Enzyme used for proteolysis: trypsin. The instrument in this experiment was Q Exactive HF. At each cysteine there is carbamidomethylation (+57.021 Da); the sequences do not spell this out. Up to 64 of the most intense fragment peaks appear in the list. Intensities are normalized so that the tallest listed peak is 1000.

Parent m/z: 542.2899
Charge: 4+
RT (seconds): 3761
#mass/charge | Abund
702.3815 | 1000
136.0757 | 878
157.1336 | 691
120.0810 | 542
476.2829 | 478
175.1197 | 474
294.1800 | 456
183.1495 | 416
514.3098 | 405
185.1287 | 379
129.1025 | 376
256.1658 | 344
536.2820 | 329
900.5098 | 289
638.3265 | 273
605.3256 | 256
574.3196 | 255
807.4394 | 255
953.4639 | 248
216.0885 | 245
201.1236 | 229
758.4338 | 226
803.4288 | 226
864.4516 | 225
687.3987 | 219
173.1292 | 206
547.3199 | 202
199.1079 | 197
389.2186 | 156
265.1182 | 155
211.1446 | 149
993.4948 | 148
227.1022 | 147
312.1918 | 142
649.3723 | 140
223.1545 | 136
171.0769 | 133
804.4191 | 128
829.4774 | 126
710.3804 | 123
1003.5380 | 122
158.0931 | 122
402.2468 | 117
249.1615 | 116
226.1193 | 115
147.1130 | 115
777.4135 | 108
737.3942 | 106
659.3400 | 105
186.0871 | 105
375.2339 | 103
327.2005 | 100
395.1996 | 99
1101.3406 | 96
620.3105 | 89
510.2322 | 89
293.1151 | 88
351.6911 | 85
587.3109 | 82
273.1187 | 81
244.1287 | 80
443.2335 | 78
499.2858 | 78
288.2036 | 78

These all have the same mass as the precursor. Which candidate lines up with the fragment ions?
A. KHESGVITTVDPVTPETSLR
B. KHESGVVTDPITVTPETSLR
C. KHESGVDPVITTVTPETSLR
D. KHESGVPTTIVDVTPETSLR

Which one? B, KHESGVVTDPITVTPETSLR. Ion matches (b and y): 10 for A, 13 for B, 11 for C and 10 for D.

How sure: 0.99
Annotated peaks: {"y1-NH3": 158.0931, "y1": 175.1197, "internal SGV-H2O": 226.1193, "internal SGV": 244.1287, "internal GVV": 256.1658, "y2": 288.2036, "internal PIT-H2O": 294.1800, "internal PIT": 312.1918, "y6++": 351.6911, "y3": 375.2339, "b3": 395.1996, "y8-NH3++": 443.2335, "y4": 476.2829, "y5-H2O": 587.3109, "y5": 605.3256, "b6-H2O": 620.3105, "b6": 638.3265, "y6": 702.3815, "b7": 737.3942, "y7": 803.4288, "b9": 953.4639, "y9": 1003.5380}